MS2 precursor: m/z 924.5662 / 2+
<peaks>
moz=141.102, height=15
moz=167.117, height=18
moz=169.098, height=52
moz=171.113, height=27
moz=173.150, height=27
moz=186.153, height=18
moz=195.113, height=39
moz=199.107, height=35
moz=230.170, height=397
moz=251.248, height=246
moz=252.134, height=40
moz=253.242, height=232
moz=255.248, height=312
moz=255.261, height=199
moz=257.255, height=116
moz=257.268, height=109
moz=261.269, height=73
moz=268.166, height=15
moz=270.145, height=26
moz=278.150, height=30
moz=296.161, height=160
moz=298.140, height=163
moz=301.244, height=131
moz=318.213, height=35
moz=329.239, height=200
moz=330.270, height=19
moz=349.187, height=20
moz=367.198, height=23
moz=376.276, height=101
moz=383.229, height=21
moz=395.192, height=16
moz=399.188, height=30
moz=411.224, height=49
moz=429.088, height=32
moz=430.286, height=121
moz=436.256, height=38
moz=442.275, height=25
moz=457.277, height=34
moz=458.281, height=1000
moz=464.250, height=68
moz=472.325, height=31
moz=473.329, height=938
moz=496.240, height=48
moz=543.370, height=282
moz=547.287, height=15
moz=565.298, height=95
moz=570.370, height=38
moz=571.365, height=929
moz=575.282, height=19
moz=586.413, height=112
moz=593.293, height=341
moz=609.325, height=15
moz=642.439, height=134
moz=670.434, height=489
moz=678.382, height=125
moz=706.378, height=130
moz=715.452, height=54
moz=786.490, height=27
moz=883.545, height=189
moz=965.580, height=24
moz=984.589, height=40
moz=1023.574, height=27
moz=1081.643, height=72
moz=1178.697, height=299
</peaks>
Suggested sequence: [TMT6plex]-VELVPPTPAEIPK[TMT6plex] - 99%
PTMs: a TMT 6/10/11-plex tag on the N-terminus and a TMT 6/10/11-plex tag on K13
Precursor mass error: +0.3 ppm
Matched intensity: 77%
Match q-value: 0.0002
From protein: ATP synthase subunit g (A0A3Q2G031)
Protein positions: 36-48
Precursor neutral mass: 1847.118 Da
Order taken from the database: none
Peaks accounted for:
141.102	int. PA-CO
167.117	int. PP-CO
169.098	int. PA
171.113	int. PT-CO
195.113	int. PP
199.107	int. PT
230.170	whole tag
252.134	int. TPA-H2O
270.145	int. TPA
278.150	int. PPT-H2O
296.161	int. PPT
298.140	int. PAE
301.244	a1
329.239	b1
367.198	int. PTPA
376.276	y1
399.188	int. TPAE
411.224	int. PAEI
430.286	a2
442.275	y6++
458.281	b2
464.250	int. PPTPA
473.329	y2
496.240	int. PTPAE
543.370	a3
571.365	b3
586.413	y3
593.293	int. PPTPAE
609.325	int. PTPAEI
642.439	a4
670.434	b4
715.452	y4
786.490	y5
883.545	y6
965.580	b7
984.589	y7
1081.643	y8
1178.697	y9

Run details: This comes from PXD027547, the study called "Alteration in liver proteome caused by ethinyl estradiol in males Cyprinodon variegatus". Derived from Cyprinodon variegatus. Experimental condition: run type: fraction series; material: liver; sex: male; TMT mix: 5 ethinyl estradiol 100 ng/L pools and 5 solvent control (DMSO) pools; time: 7 days exposure. Cleaved with trypsin. Acquired on LTQ Orbitrap Elite.